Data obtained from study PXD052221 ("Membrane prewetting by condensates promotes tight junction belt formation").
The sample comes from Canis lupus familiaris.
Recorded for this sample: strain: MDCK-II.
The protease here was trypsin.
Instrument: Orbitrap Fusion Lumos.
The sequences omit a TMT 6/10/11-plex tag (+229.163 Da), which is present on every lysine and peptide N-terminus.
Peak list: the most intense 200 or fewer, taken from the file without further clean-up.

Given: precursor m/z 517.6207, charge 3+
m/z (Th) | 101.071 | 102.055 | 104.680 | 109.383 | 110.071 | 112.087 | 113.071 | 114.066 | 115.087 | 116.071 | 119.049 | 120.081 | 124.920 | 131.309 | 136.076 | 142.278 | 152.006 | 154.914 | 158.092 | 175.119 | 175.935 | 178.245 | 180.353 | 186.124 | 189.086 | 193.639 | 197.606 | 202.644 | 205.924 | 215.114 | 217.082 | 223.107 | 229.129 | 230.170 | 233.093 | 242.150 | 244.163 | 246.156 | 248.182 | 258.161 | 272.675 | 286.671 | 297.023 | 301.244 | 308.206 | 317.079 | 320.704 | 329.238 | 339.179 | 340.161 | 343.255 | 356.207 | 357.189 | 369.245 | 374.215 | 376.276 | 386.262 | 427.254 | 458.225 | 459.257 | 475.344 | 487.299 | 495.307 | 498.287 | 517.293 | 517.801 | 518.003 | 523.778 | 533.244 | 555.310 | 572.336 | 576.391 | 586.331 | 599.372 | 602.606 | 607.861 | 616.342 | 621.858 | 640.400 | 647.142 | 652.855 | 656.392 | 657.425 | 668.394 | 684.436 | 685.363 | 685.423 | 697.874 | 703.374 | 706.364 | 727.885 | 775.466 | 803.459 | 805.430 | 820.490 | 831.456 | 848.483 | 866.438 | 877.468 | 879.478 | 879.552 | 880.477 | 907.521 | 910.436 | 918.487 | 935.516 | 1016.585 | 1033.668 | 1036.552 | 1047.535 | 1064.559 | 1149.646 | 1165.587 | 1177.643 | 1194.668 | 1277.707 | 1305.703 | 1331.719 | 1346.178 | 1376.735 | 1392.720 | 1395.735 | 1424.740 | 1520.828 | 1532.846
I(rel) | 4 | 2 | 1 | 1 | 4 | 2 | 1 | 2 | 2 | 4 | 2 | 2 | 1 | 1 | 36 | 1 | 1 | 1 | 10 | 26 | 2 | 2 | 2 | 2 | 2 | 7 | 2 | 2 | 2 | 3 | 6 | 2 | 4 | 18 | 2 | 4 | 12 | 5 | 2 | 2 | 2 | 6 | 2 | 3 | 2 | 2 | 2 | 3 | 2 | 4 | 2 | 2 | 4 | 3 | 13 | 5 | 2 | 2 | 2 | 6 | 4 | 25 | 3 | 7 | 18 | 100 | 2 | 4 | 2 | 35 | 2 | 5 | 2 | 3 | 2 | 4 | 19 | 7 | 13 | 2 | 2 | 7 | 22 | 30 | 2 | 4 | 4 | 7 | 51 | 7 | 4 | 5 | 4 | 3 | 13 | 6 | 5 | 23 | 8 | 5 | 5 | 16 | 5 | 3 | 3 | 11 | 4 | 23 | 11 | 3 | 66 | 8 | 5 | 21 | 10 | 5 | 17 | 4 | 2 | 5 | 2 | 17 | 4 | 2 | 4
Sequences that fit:
1) REGLYSELQAR [very high]
Modified residues: only the fixed ones; Molecular formula: C64[13C]4H112N19[15N]O21; Calculated monoisotopic mass: 1549.8415 Da; Intensity explained: 58%; Bonds covered: 10 of 10; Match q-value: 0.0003; Observed mass: 1549.840 Da; Residues the ladder does not order: none
What each peak is: 1064.56 b7, 703.37 y6, 136.08 Y immonium, 555.31 b3-NH3, 668.39 b4-NH3, 175.12 y1, 487.30 y4, 866.44 y7, 657.43 a4, 1177.64 b8, 616.34 y5, 230.17 cleaved tag, 1305.70 b9, 374.22 y3, 820.49 a5, 1036.55 y9, 935.52 b6, 158.09 y1-NH3, 1149.65 a8, 498.29 b2-NH3, 193.64 b1^2, 286.67 b3^2, 831.46 b5-NH3, 217.08 internal SE, 459.26 b6-H2O^2, 246.16 y2, 1277.71 a9, 1376.74 b10, 907.52 a6, 848.48 b5, 1165.59 y10, 523.78 b7-H2O^2, 229.13 y2-NH3, 357.19 y3-NH3, 685.42 b4, 242.15 internal LQ, 685.36 y6-H2O, 101.07 Q immonium, 1047.54 b7-NH3, 918.49 b6-NH3, 258.16 b2^2, 356.21 y3-H2O, 189.09 internal SE-CO, 458.23 internal SELQ, 112.09 R-NH3 immonium, 102.06 E immonium, 572.34 b3